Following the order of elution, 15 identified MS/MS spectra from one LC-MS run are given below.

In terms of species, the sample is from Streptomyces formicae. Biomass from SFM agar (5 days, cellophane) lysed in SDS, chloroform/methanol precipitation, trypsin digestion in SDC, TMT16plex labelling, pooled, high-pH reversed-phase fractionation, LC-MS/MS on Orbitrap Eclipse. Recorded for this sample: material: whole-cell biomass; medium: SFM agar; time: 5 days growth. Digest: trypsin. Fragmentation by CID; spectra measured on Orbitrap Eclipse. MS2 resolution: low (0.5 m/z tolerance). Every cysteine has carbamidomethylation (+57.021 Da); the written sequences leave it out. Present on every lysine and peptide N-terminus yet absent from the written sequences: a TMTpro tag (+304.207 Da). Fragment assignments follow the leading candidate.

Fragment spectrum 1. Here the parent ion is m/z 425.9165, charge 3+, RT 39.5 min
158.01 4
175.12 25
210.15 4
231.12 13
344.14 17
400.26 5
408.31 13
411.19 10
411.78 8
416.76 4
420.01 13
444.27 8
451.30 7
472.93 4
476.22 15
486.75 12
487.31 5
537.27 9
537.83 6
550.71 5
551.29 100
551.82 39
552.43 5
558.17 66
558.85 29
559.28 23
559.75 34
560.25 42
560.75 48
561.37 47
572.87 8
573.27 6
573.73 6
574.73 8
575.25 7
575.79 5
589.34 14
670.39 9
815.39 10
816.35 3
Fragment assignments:
175.12  y1
476.22  y4
589.34  y5
815.39  y7
408.31  y7 2+
231.12  b1 2+
344.14  b3 2+
451.30  b5 2+
486.75  b6 2+
551.29  b7 2+
158.01  y1-NH3
670.39  b3-NH3
420.01  precursor-H2O 3+
816.35  y7 iso1
Candidates: {"RPELTAER": 0.99}
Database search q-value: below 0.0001

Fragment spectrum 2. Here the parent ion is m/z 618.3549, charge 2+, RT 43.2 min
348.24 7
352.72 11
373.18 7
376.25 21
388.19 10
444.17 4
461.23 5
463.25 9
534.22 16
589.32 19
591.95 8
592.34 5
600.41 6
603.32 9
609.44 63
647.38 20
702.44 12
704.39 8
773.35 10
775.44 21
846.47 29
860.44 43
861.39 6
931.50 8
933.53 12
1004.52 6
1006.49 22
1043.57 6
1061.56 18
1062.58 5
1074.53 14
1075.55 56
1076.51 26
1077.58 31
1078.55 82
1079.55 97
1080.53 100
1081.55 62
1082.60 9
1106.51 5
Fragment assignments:
461.23  y4
589.32  y6
702.44  y7
773.35  y8
860.44  y9
376.25  b1
463.25  b2
534.22  b3
647.38  b4
704.39  b5
775.44  b6
846.47  b7
933.53  b8
1061.56  b9
373.18  y3-NH3
444.17  y4-NH3
1043.57  b9-H2O
348.24  a1
609.44  precursor-H2O 2+
861.39  y9 iso1
1062.58  b9 iso1
Candidates: {"ASALGAASQR": 0.99}
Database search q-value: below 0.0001

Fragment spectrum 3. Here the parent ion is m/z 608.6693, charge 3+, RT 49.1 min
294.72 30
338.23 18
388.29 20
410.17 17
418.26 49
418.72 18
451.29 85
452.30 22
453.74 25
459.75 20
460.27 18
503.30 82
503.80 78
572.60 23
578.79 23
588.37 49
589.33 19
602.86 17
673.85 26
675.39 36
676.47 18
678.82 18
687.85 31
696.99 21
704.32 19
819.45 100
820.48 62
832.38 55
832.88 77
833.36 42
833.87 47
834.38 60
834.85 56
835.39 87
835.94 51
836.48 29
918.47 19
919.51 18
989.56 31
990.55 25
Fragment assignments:
451.29  y1
588.37  y2
294.72  y2 2+
675.39  y3
338.23  y3 2+
835.39  y4
453.74  y5 2+
503.30  y6 2+
418.26  b1
819.45  b5
410.17  b5 2+
918.47  b6
459.75  b6 2+
989.56  b7
678.82  b10-NH3 2+ or b10-H2O 2+
704.32  b4 or y10 2+
452.30  y1 iso1
589.33  y2 iso1
820.48  b5 iso1
990.55  b7 iso1
Candidates: {"IANTDVACSHK": 0.99}
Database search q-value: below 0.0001

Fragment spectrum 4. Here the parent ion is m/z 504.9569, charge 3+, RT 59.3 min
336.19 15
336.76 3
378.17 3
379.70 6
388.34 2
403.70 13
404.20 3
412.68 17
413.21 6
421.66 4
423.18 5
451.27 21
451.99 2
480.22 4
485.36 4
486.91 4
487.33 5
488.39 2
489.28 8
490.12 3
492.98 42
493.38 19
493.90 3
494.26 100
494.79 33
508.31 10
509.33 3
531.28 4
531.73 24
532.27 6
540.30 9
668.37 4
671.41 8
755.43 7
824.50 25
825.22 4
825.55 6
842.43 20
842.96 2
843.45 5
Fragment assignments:
451.27  y1
508.31  y2
671.41  y3
336.19  y3 2+
379.70  y4 2+
423.18  y5 2+
668.37  b3
755.43  b4
378.17  b4 2+
842.43  b5
421.66  b5 2+
531.73  b7 2+
487.33  b2-H2O
824.50  b5-H2O
412.68  b5-H2O 2+
494.26  b6-H2O 2+
488.39  b2-H2O iso1
509.33  y2 iso1
Candidates: {"SIYSSYGK": 0.99}
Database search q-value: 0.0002

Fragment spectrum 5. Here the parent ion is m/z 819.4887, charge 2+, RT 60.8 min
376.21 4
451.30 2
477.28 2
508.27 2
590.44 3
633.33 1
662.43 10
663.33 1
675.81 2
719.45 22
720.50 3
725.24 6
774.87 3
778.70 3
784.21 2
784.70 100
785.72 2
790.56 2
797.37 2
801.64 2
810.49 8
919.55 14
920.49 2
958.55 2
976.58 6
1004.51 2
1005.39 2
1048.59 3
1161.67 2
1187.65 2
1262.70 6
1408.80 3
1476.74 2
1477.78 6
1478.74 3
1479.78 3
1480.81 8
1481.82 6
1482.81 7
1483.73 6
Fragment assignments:
451.30  y1
508.27  y2
662.43  y4
1048.59  y8
1161.67  y9
1262.70  y10
376.21  b1
477.28  b2
590.44  b3
976.58  b7
1187.65  b10
958.55  b7-H2O
719.45  b4 or y5
919.55  y7 or b6
810.49  precursor-H2O 2+
663.33  y4 iso1
Candidates: {"ATLEVTGPGGK": 0.99}
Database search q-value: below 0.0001

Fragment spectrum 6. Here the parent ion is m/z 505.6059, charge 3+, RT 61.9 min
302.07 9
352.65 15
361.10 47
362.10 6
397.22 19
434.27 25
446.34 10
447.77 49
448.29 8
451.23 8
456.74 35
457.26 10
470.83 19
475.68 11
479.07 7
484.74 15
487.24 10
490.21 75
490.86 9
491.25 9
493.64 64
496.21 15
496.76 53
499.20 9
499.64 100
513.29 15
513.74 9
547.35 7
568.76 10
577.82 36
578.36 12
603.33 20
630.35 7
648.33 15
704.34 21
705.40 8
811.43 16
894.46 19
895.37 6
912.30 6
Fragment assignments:
361.10  y3
490.21  y4
603.33  y5
302.07  y5 2+
704.34  y6
352.65  y6 2+
434.27  y7 2+
484.74  y8 2+
547.35  b2
648.33  b3
811.43  b4
456.74  b5 2+
513.29  b6 2+
577.82  b7 2+
475.68  y8-H2O 2+
630.35  b3-H2O
894.46  b5-H2O
447.77  b5-H2O 2+
568.76  b7-H2O 2+
499.64  precursor-H2O 3+
362.10  y3 iso1
705.40  y6 iso1
895.37  b5-H2O iso1
Candidates: {"LETYTIEGER": 0.99}
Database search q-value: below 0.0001

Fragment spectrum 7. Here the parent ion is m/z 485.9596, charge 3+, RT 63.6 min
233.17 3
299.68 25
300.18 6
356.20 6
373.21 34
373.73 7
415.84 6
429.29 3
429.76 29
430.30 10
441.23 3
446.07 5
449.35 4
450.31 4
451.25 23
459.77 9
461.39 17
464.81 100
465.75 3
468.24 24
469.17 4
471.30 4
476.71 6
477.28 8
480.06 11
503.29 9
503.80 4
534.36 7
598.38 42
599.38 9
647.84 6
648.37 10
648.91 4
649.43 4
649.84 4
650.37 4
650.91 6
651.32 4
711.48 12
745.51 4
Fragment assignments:
451.25  y1
711.48  y3
356.20  y3 2+
461.39  b2
745.51  b4
373.21  b4 2+
503.29  b6 2+
299.68  b3 2+ or y2 2+
429.76  y4 2+ or b5 2+
598.38  y2 or b3
480.06  precursor-H2O 3+
Candidates: {"GVHFLM[Oxidation]K": 0.99}
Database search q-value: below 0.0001

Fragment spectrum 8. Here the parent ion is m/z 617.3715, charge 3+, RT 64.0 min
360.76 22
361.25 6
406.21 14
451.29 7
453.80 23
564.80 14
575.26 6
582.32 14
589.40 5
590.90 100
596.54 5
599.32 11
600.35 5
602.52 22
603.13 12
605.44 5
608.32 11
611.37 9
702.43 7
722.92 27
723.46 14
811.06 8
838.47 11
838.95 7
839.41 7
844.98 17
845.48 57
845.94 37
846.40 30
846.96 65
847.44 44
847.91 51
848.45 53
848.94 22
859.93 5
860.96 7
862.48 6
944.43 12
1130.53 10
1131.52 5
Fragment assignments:
360.76  y3 2+
453.80  y5 2+
575.26  y7 2+
722.92  y10 2+
406.21  b1
944.43  b6
1130.53  b8
838.47  b10 2+
589.40  y2-H2O
611.37  precursor-H2O 3+
1131.52  b8 iso1
Candidates: {"TPAQIEADIKR": 0.90}
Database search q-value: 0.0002

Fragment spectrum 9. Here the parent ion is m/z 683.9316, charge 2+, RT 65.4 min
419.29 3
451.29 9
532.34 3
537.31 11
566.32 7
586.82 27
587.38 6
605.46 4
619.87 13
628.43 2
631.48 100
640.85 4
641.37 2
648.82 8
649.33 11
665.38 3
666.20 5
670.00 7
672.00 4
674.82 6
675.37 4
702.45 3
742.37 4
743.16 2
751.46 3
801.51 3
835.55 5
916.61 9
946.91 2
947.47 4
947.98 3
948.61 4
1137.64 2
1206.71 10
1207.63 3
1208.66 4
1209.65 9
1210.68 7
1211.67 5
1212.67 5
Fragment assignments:
451.29  y1
566.32  y2
665.38  y3
835.55  y5
419.29  b1
532.34  b2
702.45  b4
801.51  b5
916.61  b6
Candidates: {"NIGLVDK": 0.98}
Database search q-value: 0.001

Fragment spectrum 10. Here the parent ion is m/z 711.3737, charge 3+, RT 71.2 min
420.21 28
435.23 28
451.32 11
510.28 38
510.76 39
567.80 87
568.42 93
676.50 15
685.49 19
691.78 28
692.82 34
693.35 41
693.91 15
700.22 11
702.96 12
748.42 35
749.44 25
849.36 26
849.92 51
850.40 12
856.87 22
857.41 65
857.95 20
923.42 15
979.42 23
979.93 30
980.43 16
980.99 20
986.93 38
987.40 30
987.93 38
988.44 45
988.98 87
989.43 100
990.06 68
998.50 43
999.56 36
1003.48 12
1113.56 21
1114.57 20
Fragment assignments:
435.23  y3
748.42  y6
510.76  y8 2+
567.80  y9 2+
857.41  y15 2+
420.21  b1
998.50  b7
1113.56  b8
692.82  b10 2+
849.92  b13 2+
923.42  b14 2+
979.93  b15 2+
Candidates: {"DVGVAHDDRDLAEFLR": 0.99}
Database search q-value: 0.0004

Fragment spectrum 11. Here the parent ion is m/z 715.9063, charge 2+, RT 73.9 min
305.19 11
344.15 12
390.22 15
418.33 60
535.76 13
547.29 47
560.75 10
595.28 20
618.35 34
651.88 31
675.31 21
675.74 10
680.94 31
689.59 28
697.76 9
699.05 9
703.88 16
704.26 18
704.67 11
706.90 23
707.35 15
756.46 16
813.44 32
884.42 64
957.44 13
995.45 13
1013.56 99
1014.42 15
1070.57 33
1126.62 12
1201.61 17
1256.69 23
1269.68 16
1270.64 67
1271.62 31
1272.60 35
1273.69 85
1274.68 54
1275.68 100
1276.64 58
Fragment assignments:
756.46  y6
813.44  y7
884.42  y8
1013.56  y9
418.33  b1
547.29  b2
618.35  b3
675.31  b4
957.44  b7
1070.57  b8
1256.69  b9
344.15  y2-NH3
995.45  y9-H2O
390.22  a1
706.90  precursor-H2O 2+
1014.42  y9 iso1
Candidates: {"IEAGPANIWR": 0.99}
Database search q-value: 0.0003

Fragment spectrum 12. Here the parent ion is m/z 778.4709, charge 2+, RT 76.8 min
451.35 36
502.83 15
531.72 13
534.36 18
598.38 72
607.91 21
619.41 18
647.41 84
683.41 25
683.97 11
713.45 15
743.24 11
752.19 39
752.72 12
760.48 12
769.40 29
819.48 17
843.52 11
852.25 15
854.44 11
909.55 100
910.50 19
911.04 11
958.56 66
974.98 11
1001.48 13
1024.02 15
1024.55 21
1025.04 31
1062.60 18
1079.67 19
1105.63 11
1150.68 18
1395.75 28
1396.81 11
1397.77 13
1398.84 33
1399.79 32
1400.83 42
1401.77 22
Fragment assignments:
451.35  y1
598.38  y2
713.45  y3
909.55  y5
1079.67  y7
1150.68  y8
534.36  b3
647.41  b4
843.52  b6
958.56  b7
1105.63  b8
502.83  y6-H2O 2+
1062.60  y7-NH3
619.41  a4
769.40  precursor-H2O 2+
910.50  y5 iso1
Candidates: {"TAGLPVDFK": 0.99}
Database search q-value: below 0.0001

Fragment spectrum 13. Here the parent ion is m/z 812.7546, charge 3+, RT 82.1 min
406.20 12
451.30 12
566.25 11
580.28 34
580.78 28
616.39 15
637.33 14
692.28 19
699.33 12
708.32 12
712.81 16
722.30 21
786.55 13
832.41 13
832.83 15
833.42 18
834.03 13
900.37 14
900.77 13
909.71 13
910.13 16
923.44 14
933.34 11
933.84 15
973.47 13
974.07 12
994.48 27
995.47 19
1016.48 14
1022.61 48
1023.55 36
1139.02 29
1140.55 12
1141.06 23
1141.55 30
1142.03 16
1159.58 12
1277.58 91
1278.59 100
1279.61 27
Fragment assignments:
994.48  y8
1277.58  y11
708.32  y12 2+
1016.48  y17 2+
406.20  b1
616.39  b3
923.44  b5
1022.61  b6
1159.58  b7
580.28  b7 2+
1141.55  b7-H2O
712.81  b10-H2O 2+
722.30  y5 or b10 2+
995.47  y8 iso1
1023.55  b6 iso1
Candidates: {"TPLFCVHPADGQSWVYVR": 0.90}
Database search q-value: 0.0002

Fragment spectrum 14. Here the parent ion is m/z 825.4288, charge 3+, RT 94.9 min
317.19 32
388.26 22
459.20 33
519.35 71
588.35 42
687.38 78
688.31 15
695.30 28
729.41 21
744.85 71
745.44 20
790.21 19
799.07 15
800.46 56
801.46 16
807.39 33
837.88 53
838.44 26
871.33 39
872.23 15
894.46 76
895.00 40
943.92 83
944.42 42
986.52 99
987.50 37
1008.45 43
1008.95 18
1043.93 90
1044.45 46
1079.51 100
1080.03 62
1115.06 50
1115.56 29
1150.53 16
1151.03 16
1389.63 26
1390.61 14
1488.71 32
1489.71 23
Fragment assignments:
317.19  y3
388.26  y4
459.20  y5
588.35  y6
687.38  y7
800.46  y8
986.52  y9
519.35  b2
729.41  b4
1389.63  b10
695.30  b10 2+
1488.71  b11
744.85  b11 2+
837.88  b12 2+
894.46  b13 2+
943.92  b14 2+
1008.45  b15 2+
1043.93  b16 2+
1079.51  b17 2+
1115.06  b18 2+
1151.03  b19 2+
688.31  y7 iso1
801.46  y8 iso1
987.50  y9 iso1
1390.61  b10 iso1
1489.71  b11 iso1
Candidates: {"TLPLGDEDEDVWIVEAAAAR": 0.99}
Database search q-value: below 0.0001

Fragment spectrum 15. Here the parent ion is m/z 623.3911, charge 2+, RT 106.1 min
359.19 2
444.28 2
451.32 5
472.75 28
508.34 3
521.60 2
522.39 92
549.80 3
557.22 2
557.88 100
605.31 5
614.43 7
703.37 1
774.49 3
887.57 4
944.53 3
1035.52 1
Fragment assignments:
359.19  y4
774.49  b5
887.57  b6
944.53  b7
472.75  y5 or b7 2+
614.43  precursor-H2O 2+
Candidates: {"AVDALLGVAL": 0.90}
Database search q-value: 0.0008